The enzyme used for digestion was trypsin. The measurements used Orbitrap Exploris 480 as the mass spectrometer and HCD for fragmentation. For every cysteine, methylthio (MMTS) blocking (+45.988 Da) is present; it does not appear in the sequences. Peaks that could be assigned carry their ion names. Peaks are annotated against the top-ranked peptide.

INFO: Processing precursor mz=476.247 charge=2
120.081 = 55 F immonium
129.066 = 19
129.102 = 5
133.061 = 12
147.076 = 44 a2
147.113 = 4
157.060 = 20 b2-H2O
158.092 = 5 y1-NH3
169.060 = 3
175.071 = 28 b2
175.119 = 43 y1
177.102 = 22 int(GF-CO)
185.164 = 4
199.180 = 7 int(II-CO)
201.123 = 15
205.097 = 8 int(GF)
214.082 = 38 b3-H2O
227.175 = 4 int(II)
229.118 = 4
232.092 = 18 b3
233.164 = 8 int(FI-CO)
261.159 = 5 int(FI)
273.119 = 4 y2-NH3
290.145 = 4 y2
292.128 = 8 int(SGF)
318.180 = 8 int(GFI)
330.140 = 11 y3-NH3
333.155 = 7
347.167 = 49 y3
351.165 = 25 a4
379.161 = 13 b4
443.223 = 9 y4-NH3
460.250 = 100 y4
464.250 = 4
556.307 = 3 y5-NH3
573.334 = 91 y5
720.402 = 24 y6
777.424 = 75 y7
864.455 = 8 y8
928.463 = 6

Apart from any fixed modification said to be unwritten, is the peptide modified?
The answer is no.

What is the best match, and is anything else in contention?
SSGFIIGDR [confident]

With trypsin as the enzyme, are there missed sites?
No missed sites.

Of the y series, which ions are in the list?
y1, y2, y3, y4, y5, y6, y7 and y8.